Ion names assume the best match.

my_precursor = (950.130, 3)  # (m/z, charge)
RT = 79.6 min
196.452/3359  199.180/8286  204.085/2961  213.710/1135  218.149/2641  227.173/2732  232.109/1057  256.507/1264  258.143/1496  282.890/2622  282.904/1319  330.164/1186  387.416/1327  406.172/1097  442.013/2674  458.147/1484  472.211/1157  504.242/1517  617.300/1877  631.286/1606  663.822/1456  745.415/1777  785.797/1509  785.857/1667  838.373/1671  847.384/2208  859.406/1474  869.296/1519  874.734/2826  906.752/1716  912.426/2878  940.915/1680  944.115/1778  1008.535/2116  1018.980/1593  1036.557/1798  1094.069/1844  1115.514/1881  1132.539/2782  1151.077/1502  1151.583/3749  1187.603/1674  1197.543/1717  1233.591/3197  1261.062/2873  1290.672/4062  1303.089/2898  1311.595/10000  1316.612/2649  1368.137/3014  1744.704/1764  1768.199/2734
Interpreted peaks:
a2	199.180
y2	218.149
b2	227.173
y3-NH3	330.164
y10++	617.300
y6	745.415
y22+++	874.734
y23+++	912.426
p-H2O+++	944.115
y9-NH3	1115.514
y9	1132.539
y10	1233.591
y21++	1261.062
y22-NH3++	1303.089
y22++	1311.595
y23++	1368.137
Best hit: ILTEENIRQESGNMTEEEIREEAK (0.90)
Formula: C116H194N34O47S | Matched intensity: 44% | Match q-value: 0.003 | Source protein: GTPase IMAP family member 7-like (LOC115589571, A0A671UN62) | Position in protein: 217-240 | Measured neutral mass: 2847.368 Da

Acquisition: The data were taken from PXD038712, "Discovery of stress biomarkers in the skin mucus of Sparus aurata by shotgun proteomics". The sample is from Sparus aurata. Sample details: material: skin mucus; treatment: hypoxia. Cleaved with trypsin. MS used: Q Exactive.